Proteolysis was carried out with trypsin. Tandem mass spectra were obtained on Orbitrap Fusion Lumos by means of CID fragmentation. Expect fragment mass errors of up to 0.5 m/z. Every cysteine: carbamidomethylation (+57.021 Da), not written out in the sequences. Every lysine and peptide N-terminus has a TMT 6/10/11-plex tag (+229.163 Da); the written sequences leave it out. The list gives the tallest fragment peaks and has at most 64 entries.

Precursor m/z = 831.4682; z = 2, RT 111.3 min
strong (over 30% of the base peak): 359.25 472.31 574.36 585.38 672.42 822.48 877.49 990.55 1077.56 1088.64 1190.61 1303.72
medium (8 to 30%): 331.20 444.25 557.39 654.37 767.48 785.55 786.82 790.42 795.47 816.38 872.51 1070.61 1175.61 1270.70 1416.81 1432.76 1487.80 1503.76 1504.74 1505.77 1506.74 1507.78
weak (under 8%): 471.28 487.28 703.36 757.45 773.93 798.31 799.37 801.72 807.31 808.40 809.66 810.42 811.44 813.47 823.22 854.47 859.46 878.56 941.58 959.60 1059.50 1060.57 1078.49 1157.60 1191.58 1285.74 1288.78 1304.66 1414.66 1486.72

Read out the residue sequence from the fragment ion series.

Neutral precursor mass: 1660.922 Da, from m/z 831.4682 at charge 2+.

y ladder as read from the C-terminus, with water plus a proton (19.018) as the base:
y 487.28: +468.26 = a stretch of undetermined residues
y 574.36: +87.08 = S
y 703.36: +129.00 = E
y 790.42: +87.06 = S
y 877.49: +87.07 = S
y 990.55: +113.06 = L/I
y 1077.56: +87.01 = S
y 1190.61: +113.05 = L/I
y 1303.72: +113.11 = L/I
Intact peptide (MH+) less the final y ion: 358.21 = E with the terminal +229.16

b fragments, read from the N-terminus, starting with one proton (1.007):
b1 359.25: +358.24 = E with the terminal +229.16
b2 472.31: +113.06 = L/I
b3 585.38: +113.07 = L/I
b4 672.42: +87.04 = S
b5 785.55: +113.13 = L/I
b6 872.51: +86.96 = S
b7 959.60: +87.09 = S
b8 1088.64: +129.04 = E
b9 1175.61: +86.97 = S
b10 1288.78: +113.17 = L/I
b11 1416.81: +128.03 = Q
b12 1487.80: +70.99 = A
Spacing between the final b ion and MH+ minus water: 156.12 = R

Peptide: ELLSISSESLQAR | calculated mass: 1660.920 Da. Note that the steps do not separate L from I.

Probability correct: 99%
Marked peaks: 1077.56 = y10; 877.49 = y8; 1190.61 = y11; 585.38 = b3; 472.31 = b2; 1303.72 = y12; 672.42 = b4; 359.25 = b1; 574.36 = y5; 822.48 = prec-H2O^2+; 1088.64 = b8; 990.55 = y9; 785.55 = b5; 767.48 = b5-H2O; 872.51 = b6; 790.42 = y7; 654.37 = b4-H2O; 1175.61 = b9; 1070.61 = b8-H2O; 557.39 = a3; 1487.80 = b12; 331.20 = a1; 1270.70 = b10-H2O; 1416.81 = b11; 444.25 = a2; 941.58 = b7-H2O; 703.36 = y6; 1288.78 = b10; 1157.60 = b9-H2O; 1078.49 = y10 13C; 959.60 = b7; 1059.50 = y10-H2O; 1191.58 = y11 13C; 854.47 = b6-H2O; 757.45 = a5; 1304.66 = y12 13C; 878.56 = y8 13C; 859.46 = y8-H2O; 487.28 = y4; 1285.74 = y12-H2O